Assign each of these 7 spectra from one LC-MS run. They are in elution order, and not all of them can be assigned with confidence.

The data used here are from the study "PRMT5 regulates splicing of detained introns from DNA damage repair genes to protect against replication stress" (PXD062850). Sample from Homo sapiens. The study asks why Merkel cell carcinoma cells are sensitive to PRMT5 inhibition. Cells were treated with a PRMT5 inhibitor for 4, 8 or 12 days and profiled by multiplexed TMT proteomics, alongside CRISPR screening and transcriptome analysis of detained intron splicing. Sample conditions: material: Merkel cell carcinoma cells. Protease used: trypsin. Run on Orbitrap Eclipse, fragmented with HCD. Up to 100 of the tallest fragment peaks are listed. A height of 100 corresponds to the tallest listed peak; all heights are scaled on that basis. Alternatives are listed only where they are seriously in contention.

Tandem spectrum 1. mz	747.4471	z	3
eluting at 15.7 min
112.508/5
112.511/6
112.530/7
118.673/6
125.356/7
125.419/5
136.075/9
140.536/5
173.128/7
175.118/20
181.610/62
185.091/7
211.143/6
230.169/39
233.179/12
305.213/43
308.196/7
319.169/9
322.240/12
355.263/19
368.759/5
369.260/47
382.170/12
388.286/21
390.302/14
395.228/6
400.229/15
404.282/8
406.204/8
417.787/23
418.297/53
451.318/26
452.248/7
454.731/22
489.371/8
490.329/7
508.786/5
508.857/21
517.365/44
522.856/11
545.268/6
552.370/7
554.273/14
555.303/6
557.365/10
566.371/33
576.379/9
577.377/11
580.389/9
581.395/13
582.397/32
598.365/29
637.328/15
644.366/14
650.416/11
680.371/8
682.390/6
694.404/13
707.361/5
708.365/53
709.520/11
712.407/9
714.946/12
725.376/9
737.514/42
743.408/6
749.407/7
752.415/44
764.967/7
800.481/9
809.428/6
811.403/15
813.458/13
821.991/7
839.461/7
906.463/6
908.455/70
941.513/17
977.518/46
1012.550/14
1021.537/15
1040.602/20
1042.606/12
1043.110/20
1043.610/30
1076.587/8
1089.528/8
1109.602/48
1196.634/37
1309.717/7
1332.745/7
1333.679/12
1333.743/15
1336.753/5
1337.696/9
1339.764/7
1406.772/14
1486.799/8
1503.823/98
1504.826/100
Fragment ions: y1 +R (175.118), y5 (598.365), y6 +N (712.407), y7 +T (813.458), y8 +Q (941.513), y9 +A (1012.550), y10 +P (1109.602), y10²⁺ (555.303), y11 +S (1196.634), y12 +L (1309.717), y13 +P (1406.772), y14 +P (1503.823), y14²⁺ (752.415), b1 +(tmtpro)-K(tmtpro) (737.514), b1²⁺ (369.260), b2²⁺ +P (417.787), b4²⁺ +PL (522.856), b5²⁺ +S (566.371), b7²⁺ +PA (650.416), b9²⁺ +QT (764.967), b10²⁺ +N (821.991), y14-NH3 (1486.799), y14-H2O²⁺ (743.408), b5-H2O²⁺ (557.365), a1 (709.520), int(PPL) (308.196), int(PPLS) (395.228), intact tag (305.213), y14 13C (1504.826)
Putative peptide: (tmtpro)-K(tmtpro)PPLSPAQTNPVVQR (prob. 99%)
Formula: C88[13C]14H172N24[15N]4O27
Error: -4.6 ppm

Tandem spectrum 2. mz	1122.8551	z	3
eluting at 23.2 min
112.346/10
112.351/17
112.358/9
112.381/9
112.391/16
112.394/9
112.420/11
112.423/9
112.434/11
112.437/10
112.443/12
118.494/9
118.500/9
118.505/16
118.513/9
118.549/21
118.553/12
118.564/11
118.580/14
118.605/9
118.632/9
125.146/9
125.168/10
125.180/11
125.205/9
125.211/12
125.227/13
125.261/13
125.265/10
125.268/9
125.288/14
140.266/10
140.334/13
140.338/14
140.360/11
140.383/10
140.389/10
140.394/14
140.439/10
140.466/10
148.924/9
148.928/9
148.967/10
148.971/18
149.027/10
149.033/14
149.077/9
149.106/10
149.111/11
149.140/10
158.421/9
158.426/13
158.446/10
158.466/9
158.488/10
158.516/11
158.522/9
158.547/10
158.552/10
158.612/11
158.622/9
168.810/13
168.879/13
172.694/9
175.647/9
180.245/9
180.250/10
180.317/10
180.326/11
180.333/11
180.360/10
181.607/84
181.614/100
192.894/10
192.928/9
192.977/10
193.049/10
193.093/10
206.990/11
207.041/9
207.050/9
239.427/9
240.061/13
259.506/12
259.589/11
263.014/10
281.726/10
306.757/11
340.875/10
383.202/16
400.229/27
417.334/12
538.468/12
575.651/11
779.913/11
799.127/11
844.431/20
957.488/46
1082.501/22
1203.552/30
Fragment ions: y3 +PQR (400.229), y8 (957.488), y10 +MD (1203.552), b11²⁺ (779.913), b12²⁺ +E (844.431), b16²⁺ (1082.501), y3-NH3 (383.202)
Putative peptide: (tmtpro)-IQRPNTTQEGEEMETDMDGVQC(cam)IPQR (prob. 60%)

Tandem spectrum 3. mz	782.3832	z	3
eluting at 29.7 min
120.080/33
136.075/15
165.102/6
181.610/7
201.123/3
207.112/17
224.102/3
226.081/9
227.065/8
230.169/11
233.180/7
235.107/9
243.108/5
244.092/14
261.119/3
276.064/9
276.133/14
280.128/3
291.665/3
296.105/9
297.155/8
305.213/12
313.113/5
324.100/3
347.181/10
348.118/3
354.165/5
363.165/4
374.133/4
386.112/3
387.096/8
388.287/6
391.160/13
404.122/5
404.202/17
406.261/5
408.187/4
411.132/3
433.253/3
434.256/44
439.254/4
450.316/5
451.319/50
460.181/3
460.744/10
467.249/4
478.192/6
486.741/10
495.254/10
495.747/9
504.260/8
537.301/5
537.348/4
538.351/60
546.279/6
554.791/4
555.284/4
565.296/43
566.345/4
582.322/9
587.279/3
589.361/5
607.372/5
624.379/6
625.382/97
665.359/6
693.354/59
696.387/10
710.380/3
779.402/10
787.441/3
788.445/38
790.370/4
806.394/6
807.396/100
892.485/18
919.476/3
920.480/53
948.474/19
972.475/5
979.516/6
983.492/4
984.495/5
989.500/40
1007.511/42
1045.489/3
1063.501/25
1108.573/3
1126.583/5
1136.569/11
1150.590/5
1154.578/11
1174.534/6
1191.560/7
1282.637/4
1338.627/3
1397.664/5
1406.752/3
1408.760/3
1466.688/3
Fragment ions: y1 +K(tmtpro) (451.319), y2 +S (538.351), y3 +S (625.382), y4 +Y (788.445), y5 +C(cam) (948.474), y6 +D (1063.501), y7 +Q (1191.560), y8 +F (1338.627), b1 +(tmtpro)-E (434.256), b2 +M (565.296), b3 +Q (693.354), b4 +N (807.396), b5 +L (920.480), b6 +S (1007.511), b7 +F (1154.578), b8 +Q (1282.637), b9 +D (1397.664), y3-H2O (607.372), y6-H2O (1045.489), y7-NH3 (1174.534), y7-H2O²⁺ (587.279), b4-NH3 (790.370), b6-H2O (989.500), b7-H2O (1136.569), a1 (406.261), a2 (537.301), a3 (665.359), a4 (779.402), a5 (892.485), a6 (979.516), a7 (1126.583), int(LS) (201.123), int(SF-CO) (207.112), int(SF) (235.107), int(QN) (243.108), int(QD) (244.092), int(DC(cam)) (276.064), int(FQ) (276.133), int(C(cam)Y-CO) (296.105), int(C(cam)Y) (324.100), int(SFQ) (363.165), int(FQD) (391.160), int(QDC(cam)) (404.122), int(C(cam)YS) (411.132), int(SFQD) (478.192), imm. F (120.080), imm. Y (136.075), intact tag (305.213)
Putative peptide: (tmtpro)-EMQNLSFQDC(cam)YSSK(tmtpro) (prob. 99%)
Formula: C88[13C]14H159N21[15N]4O33S2
Error: -2.0 ppm

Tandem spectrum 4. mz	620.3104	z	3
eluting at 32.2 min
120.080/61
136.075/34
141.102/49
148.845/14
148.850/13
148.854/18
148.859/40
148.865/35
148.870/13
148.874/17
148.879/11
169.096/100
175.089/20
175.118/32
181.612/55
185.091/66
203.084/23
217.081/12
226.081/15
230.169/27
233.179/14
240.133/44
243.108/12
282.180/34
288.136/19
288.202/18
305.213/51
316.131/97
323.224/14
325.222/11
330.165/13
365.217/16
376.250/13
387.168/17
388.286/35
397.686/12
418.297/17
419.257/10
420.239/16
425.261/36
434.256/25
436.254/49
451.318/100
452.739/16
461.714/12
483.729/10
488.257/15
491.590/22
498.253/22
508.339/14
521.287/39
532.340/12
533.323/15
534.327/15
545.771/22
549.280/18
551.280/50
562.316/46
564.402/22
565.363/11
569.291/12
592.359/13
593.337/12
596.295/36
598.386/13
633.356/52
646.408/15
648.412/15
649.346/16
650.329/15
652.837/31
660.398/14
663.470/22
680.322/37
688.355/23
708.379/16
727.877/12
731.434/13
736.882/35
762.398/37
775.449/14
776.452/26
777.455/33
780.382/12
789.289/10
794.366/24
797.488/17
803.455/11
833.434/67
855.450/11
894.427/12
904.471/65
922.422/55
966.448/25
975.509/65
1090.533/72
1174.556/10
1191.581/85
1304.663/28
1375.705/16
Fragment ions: y1 +R (175.118), y2 +I (288.202), y3 +H (425.261), y4 +H (562.316), y5 +A (633.356), y6 +E (762.398), y7 +A (833.434), y8 +A (904.471), y8²⁺ (452.739), y9 +A (975.509), y9²⁺ (488.257), y10 +D (1090.533), y10²⁺ (545.771), y11 +T (1191.581), y11²⁺ (596.295), y12 +L (1304.663), y12²⁺ (652.837), y13 +A (1375.705), y13²⁺ (688.355), y14²⁺ +P (736.882), b2 +(ac)-AA (185.091), b3 +M (316.131), b4 +A (387.168), y11-NH3 (1174.556), y14-H2O²⁺ (727.877), b7-H2O (650.329), a3 (288.136), int(APA) (240.133), int(PAL) (282.180), int(LTD) (330.165), int(PALTD) (498.253), int(PALTDA) (569.291)
Putative peptide: (ac)-AAMAPALTDAAAEAHHIR (prob. 99%)
Formula: C79H127N25O25S
Error: -3.3 ppm

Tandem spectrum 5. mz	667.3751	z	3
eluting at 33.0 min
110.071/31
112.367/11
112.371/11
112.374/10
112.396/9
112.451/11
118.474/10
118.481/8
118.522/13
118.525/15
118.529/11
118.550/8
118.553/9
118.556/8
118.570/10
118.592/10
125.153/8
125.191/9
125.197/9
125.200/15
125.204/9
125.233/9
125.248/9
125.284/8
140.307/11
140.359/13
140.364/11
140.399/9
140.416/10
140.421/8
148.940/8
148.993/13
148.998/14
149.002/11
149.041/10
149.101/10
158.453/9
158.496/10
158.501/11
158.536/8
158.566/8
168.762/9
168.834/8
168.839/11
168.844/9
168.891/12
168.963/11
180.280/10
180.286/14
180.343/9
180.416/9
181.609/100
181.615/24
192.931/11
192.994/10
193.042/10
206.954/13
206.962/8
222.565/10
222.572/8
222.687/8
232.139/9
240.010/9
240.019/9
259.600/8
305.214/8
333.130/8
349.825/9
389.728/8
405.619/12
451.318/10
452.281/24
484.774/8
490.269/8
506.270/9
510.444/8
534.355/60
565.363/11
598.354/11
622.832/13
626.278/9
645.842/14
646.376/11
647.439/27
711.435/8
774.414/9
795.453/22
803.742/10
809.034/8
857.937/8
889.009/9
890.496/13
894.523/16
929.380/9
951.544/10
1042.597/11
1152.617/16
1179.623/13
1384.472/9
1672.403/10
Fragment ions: y1 +K(tmtpro) (451.318), y2 +M(ox) (598.354), y3 +I (711.435), b1 +(tmtpro)-F (452.281), b2 +L (565.363), b4 +TE (795.453), b5 +V (894.523), b6 +G (951.544), b8 +NS (1152.617), y2-CH4SO (534.355), y3-CH4SO (647.439), y7-CH4SO (1042.597), imm. H (110.071), intact tag (305.214)
Putative peptide: (tmtpro)-FLTEVGNSHIM(ox)K(tmtpro) (prob. 90%)
Formula: C77[13C]14H148N18[15N]4O25S
Error: -1.2 ppm

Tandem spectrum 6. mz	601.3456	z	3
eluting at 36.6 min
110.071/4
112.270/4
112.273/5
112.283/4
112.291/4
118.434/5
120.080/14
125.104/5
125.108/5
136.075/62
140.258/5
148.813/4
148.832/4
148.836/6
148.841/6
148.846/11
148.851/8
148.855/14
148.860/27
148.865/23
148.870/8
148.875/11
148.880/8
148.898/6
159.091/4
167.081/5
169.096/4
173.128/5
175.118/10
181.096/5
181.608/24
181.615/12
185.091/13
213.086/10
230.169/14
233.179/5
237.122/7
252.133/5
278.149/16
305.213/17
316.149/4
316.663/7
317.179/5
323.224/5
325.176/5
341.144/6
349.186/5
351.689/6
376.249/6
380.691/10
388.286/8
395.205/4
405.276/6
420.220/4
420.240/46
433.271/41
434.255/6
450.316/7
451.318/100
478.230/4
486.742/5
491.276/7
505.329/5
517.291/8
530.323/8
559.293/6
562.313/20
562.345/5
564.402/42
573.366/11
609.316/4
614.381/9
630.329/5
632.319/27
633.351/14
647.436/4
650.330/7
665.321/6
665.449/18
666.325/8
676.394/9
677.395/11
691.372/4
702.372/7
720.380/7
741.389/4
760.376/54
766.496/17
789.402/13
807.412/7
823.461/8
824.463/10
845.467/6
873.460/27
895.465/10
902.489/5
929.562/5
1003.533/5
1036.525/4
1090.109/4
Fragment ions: y1 +K(tmtpro) (451.318), y2 +L (564.402), y3 +T (665.449), y4 +T (766.496), y5 +Y (929.562), b1 +(tmtpro)-D (420.240), b2 +P (517.291), b3 +D (632.319), b4 +Q (760.376), b5 +L (873.460), b6 +Y (1036.525), y3-H2O (647.436), a5 (845.467), int(PDQ) (341.144), imm. Y (136.075), intact tag (305.213)
Putative peptide: (tmtpro)-DPDQLYTTLK(tmtpro) (prob. 99%)
Formula: C69[13C]14H134N14[15N]4O25
Error: +1.7 ppm

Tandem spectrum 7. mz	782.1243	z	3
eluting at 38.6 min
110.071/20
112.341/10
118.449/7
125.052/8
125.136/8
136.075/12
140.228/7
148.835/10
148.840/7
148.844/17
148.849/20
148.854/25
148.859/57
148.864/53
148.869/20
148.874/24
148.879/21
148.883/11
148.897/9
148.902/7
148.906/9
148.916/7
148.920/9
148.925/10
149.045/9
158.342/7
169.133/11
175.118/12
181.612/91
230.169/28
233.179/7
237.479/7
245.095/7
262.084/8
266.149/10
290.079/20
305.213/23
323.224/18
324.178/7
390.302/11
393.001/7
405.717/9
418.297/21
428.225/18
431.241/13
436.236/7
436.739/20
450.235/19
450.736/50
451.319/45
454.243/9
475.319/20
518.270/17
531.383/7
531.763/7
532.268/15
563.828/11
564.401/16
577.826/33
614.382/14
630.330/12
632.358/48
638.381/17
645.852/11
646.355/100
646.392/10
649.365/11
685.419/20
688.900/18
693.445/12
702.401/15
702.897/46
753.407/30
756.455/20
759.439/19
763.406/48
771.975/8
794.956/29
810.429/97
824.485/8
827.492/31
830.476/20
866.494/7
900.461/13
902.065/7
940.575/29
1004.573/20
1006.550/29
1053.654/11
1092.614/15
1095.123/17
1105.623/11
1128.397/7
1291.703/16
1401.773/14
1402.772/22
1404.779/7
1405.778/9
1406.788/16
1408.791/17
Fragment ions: y1 +K(tmtpro) (451.319), y3 +YA (685.419), y5 +VR (940.575), y6 +L (1053.654), b8 (1291.703), b9 +L (1404.779), b11²⁺ +VR (830.476), y4-NH3 (824.485), imm. Y (136.075), intact tag (305.213), b9 13C (1405.778)
Putative peptide: (tmtpro)-EVC(cam)QLLPFLVRYAK(tmtpro) (prob. 75%)